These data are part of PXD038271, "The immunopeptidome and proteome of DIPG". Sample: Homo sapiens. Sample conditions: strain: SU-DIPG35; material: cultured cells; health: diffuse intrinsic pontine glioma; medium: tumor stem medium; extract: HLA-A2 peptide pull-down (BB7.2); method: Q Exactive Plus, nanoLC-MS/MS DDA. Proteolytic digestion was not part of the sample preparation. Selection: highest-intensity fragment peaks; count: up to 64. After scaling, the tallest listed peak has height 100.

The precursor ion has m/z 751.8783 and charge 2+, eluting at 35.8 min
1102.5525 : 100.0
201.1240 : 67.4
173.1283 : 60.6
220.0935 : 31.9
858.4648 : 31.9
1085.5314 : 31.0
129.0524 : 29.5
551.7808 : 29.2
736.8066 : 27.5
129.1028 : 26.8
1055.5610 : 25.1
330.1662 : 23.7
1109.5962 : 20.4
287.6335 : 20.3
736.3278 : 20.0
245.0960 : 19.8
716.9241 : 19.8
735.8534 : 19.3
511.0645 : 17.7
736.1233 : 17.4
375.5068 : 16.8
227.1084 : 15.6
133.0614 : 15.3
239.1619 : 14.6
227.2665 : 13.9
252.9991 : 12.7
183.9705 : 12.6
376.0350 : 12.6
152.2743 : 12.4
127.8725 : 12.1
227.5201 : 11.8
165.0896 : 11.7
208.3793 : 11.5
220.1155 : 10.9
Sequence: TVEAPM(ox)PKLATQSN
Estimated confidence: strong, 90%
Competing matches: none
Formula: C63H107N17O23S; Calculated monoisotopic mass: 1501.7446 Da; Bond coverage: 6 of 13; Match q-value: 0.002; Observed mass: 1501.742 Da
Marked peaks: 1102.5525 y(10); 201.1240 b(2); 173.1283 a(2); 220.0935 y(2); 858.4648 y(8); 1085.5314 y(10)-NH3; 551.7808 y(10)++; 330.1662 b(3); 1109.5962 y(11)-CH4SO; 245.0960 int PM(ox); 133.0614 y(1)